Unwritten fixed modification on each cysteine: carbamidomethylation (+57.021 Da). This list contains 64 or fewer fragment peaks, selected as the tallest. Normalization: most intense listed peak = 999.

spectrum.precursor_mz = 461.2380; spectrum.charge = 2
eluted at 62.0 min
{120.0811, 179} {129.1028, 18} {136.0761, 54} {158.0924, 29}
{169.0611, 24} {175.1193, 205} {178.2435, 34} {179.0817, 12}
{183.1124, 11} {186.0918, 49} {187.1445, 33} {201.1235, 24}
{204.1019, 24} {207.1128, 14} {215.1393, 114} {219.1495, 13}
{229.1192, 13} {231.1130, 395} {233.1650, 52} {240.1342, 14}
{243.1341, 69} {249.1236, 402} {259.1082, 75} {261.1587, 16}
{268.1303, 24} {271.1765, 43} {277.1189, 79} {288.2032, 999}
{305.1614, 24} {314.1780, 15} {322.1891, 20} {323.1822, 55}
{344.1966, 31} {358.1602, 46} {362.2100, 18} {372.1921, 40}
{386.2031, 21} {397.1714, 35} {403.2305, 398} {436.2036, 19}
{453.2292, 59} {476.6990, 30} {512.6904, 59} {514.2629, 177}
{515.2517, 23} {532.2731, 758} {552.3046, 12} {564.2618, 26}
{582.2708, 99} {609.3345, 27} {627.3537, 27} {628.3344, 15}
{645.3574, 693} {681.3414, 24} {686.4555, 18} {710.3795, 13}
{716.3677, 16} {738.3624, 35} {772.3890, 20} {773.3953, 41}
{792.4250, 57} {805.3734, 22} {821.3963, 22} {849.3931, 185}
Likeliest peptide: EFLEDLR (secure)
Elemental formula: C41H64N10O14; Calculated monoisotopic mass: 920.4603 Da; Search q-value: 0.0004; Order taken from the database: none
Peak labels:
{120.0811, 179}[imm. F] {129.1028, 18}[n/a] {136.0761, 54}[n/a] {158.0924, 29}[y1-NH3+]
{169.0611, 24}[n/a] {175.1193, 205}[y1+] {178.2435, 34}[n/a] {179.0817, 12}[n/a]
{183.1124, 11}[n/a] {186.0918, 49}[n/a] {187.1445, 33}[n/a] {201.1235, 24}[int(DL-CO)]
{204.1019, 24}[n/a] {207.1128, 14}[n/a] {215.1393, 114}[int(LE-CO)] {219.1495, 13}[n/a]
{229.1192, 13}[int(DL)] {231.1130, 395}[n/a] {233.1650, 52}[int(FL-CO)] {240.1342, 14}[n/a]
{243.1341, 69}[int(LE)] {249.1236, 402}[a2+] {259.1082, 75}[b2-H2O+] {261.1587, 16}[int(FL)]
{268.1303, 24}[n/a] {271.1765, 43}[y2-NH3+] {277.1189, 79}[b2+] {288.2032, 999}[y2+]
{305.1614, 24}[n/a] {314.1780, 15}[y5-H2O++] {322.1891, 20}[n/a] {323.1822, 55}[y5++]
{344.1966, 31}[n/a] {358.1602, 46}[int(LED)] {362.2100, 18}[a3+] {372.1921, 40}[b3-H2O+]
{386.2031, 21}[y3-NH3+] {397.1714, 35}[n/a] {403.2305, 398}[y3+] {436.2036, 19}[n/a]
{453.2292, 59}[n/a] {476.6990, 30}[n/a] {512.6904, 59}[n/a] {514.2629, 177}[y4-H2O+]
{515.2517, 23}[y4-NH3+] {532.2731, 758}[y4+] {552.3046, 12}[n/a] {564.2618, 26}[n/a]
{582.2708, 99}[n/a] {609.3345, 27}[n/a] {627.3537, 27}[n/a] {628.3344, 15}[y5-NH3+]
{645.3574, 693}[y5+] {681.3414, 24}[n/a] {686.4555, 18}[n/a] {710.3795, 13}[n/a]
{716.3677, 16}[n/a] {738.3624, 35}[n/a] {772.3890, 20}[n/a] {773.3953, 41}[n/a]
{792.4250, 57}[y6+] {805.3734, 22}[n/a] {821.3963, 22}[n/a] {849.3931, 185}[n/a]

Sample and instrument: The biological material was derived from Moorella thermoacetica ATCC 39073. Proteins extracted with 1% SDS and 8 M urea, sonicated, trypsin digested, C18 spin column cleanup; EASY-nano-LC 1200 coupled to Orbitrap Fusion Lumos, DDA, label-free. Recorded for this sample: strain: ATCC 39073. Protease for the digest: trypsin. The fragmentation method was HCD, and the measurements were made on Orbitrap Fusion Lumos.